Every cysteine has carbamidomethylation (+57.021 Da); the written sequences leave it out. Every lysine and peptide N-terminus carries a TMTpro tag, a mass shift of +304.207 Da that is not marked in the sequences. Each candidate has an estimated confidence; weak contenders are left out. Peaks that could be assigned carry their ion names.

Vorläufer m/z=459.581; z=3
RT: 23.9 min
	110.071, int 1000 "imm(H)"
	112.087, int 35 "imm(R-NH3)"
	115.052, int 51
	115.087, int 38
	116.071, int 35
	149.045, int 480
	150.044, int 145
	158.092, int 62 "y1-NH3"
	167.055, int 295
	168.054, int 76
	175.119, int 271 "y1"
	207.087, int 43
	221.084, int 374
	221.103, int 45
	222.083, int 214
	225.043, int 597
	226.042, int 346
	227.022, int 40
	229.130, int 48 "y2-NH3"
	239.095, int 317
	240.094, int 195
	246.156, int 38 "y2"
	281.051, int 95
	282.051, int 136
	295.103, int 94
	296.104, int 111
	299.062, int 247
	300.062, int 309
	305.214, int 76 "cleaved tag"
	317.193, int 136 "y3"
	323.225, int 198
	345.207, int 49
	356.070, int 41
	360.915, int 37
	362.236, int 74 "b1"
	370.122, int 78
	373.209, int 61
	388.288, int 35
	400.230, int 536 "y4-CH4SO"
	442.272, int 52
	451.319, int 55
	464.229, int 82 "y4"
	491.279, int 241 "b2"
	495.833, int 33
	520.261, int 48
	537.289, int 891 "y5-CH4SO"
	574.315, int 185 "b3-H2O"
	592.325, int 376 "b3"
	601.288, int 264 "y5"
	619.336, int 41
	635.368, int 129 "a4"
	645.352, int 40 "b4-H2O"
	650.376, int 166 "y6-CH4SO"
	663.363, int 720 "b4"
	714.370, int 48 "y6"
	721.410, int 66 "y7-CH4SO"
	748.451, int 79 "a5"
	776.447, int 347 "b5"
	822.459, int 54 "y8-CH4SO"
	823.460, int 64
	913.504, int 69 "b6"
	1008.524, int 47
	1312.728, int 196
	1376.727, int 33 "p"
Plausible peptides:
1) GETALHM(ox)AAR, 99%
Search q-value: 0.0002
Observed mass: 1375.721 Da
Order taken from the database: none

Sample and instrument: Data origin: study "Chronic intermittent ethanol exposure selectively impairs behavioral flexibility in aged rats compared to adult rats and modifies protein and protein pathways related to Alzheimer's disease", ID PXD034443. Biological source: Rattus norvegicus. Experimental condition: material: hippocampus; time: aged (70 weeks old at start); tmt mix: ethanol gavage and water gavage rats; fraction: 21. The peptides result from digestion with trypsin. MS used: Q Exactive HF.